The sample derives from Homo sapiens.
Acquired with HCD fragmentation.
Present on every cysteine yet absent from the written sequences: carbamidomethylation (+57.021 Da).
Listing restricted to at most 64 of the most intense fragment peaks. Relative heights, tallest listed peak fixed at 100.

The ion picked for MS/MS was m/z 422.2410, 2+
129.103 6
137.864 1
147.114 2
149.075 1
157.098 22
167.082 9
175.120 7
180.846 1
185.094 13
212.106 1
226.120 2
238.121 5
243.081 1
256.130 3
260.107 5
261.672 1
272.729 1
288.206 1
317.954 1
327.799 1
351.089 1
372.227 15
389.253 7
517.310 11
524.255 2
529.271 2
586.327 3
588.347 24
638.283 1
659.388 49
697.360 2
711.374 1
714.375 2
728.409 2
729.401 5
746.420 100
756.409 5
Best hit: PSAAQTLR - almost certain
Formula: C35H62N12O12; Cleavages seen: 7 of 7; Organism: Homo sapiens; Precursor neutral mass: 842.467 Da
Peaks accounted for: 157.10 [a2] | 167.08 [b2-H2O] | 175.12 [y1] | 185.09 [b2] | 238.12 [b3-H2O] | 256.13 [b3] | 288.21 [y2] | 372.23 [y3-NH3] | 389.25 [y3] | 517.31 [y4] | 588.35 [y5] | 659.39 [y6] | 728.41 [y7-H2O] | 746.42 [y7]